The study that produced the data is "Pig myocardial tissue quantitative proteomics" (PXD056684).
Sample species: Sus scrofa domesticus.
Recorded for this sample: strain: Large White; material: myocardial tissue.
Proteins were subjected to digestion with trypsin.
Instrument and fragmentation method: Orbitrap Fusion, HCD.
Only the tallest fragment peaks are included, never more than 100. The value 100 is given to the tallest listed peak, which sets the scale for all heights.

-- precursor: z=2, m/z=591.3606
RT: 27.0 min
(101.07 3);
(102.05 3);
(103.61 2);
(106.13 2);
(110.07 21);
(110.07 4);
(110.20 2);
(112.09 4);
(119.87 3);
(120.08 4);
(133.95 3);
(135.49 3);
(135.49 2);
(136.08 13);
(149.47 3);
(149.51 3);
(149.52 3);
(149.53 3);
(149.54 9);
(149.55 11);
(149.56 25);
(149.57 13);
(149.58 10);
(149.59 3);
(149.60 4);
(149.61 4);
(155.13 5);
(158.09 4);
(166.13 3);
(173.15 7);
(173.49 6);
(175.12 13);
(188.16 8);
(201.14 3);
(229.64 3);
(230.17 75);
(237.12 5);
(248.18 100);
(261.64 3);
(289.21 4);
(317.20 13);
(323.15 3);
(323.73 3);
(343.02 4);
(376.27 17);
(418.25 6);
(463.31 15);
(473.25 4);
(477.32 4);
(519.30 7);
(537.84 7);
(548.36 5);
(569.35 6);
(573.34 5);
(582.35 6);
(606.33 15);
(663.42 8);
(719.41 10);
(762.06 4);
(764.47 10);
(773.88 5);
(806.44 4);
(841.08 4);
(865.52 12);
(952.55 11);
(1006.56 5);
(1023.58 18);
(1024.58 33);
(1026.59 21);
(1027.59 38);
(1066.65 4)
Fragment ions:
- 376.27: y1
- 463.31: y2
- 663.42: y4
- 764.47: y5
- 865.52: y6
- 317.20: b1
- 418.25: b2
- 519.30: b3
- 606.33: b4
- 719.41: b5
- 806.44: b6
- 289.21: a1
- 582.35: precursor-H2O 2+
- 230.17: whole tag
Top candidate: (tmt)-STTSISK(tmt)
Chance of being right: 99%
Modifications: a TMT 6/10/11-plex tag on the N-terminus and a TMT 6/10/11-plex tag on K7
Precursor error: -0.2 ppm
Explained intensity: 29%
Cleavages seen: 6 of 6
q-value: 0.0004
Neutral mass: 1180.707 Da